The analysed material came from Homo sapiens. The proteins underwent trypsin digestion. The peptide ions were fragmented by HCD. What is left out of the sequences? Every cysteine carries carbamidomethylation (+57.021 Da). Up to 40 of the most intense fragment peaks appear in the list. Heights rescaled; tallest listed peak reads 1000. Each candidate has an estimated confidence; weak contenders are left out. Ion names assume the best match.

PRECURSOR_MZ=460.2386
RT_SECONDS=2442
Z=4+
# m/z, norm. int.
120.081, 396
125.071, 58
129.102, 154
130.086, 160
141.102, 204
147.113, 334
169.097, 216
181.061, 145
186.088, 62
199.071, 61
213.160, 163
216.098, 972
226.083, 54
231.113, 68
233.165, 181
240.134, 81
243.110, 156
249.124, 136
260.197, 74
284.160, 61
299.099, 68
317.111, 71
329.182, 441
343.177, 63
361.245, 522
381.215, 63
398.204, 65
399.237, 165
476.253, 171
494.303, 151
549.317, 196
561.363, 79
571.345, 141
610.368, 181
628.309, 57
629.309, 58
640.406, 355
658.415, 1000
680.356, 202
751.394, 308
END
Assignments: y(1) +K (147.11), y(2) +I (260.20), y(3) +T (361.25), y(5) +TV (561.36), y(6) +P (658.42), b(2) +SQ (216.10), b(3) +I (329.18), b(4) +F (476.25), y(1)-H2O (129.10), y(1)-NH3 (130.09), y(6)-H2O (640.41), b(2)-NH3 (199.07), internal-NQ (243.11), internal-SDN-H2O (299.10), internal-SDN (317.11), F immonium (120.08)
Call: SQIFSTASDNQPTVTIK with an M+1 precursor 90%
Calculated mass: 1835.9265 Da
Cleavages seen: 8 of 16
Residues the ladder does not order: S1-Q2, S5-Q11, T13-V14